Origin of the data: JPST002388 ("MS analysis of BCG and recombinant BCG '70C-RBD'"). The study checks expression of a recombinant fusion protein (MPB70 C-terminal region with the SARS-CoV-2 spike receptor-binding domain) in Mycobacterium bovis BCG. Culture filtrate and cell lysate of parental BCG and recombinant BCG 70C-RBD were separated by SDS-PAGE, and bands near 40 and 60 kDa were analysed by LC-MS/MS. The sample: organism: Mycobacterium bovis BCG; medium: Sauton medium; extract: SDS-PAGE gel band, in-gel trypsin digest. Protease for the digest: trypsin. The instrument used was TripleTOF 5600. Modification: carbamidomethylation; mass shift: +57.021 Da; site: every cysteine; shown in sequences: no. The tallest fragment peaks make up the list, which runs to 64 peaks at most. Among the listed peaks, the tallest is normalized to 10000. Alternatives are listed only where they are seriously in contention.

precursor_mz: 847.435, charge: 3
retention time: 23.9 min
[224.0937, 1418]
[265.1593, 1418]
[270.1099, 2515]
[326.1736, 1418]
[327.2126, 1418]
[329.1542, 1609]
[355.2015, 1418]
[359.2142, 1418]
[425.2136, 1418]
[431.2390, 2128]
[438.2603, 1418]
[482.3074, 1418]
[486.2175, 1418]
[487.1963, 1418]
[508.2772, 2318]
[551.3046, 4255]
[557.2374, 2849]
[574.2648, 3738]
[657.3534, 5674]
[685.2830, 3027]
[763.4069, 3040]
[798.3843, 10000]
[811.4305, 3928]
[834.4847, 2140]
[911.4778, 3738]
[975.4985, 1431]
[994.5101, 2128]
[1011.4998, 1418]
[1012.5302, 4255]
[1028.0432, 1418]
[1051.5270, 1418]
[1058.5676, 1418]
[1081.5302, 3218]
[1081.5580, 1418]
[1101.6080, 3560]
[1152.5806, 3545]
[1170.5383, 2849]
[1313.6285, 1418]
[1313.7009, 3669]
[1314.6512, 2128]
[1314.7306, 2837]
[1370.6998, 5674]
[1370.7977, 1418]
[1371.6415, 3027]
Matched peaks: int. GPD at 270.11 | y11++ at 551.30 | b5 at 557.24 | y13++ at 657.35 | b7 at 798.38 | b8 at 911.48 | b9-H2O at 994.51 | b9 at 1012.53 | y21++ at 1028.04 | b10-H2O at 1081.53 | y11 at 1101.61 | b11-H2O at 1152.58 | y13 at 1313.70 | y14 at 1370.70
Plausible peptides:
1. (-17.03)-QLNM(+15.99)AQIITSAGPDPVAITTESVGK (strong)
PTMs: cyclisation to pyroglutamate on the N-terminus and oxidation on M4 | Molecular formula: C109H182N28O39S | Theoretical neutral mass: 2539.2840 Da | Matched intensity: 49% | Cleavages seen: 8 of 24 | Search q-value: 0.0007 | Neutral mass: 2539.283 Da | Order not shown by the fragments: Q1-M4, Q6-I7, S10-A11, P13-D14, P15-K25